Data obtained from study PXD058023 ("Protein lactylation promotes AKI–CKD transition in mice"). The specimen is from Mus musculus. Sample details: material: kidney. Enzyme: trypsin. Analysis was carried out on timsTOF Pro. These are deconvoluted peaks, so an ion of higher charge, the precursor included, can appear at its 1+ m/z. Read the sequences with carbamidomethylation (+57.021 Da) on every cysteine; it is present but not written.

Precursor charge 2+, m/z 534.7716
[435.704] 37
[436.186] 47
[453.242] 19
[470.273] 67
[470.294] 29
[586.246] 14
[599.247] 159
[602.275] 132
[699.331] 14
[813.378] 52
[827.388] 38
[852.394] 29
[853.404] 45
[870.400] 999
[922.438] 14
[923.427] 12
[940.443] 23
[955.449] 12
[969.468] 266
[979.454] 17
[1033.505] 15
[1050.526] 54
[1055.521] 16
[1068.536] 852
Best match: VVGK[hydroxyisobutyryl]YCEK (0.90)
Modifications: hydroxyisobutyrylation on K4
Calculated mass: 1067.5321 Da
Error: -3.3 ppm
Matched intensity: 84%
Bond coverage: 6 of 7
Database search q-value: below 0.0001
Matched peaks: 435.70 (y6²⁺), 436.19 (y3), 470.29 (b4), 599.25 (y4), 813.38 (y5), 852.39 (y6-H2O), 870.40 (y6), 922.44 (b7), 969.47 (y7), 1068.54 (precursor)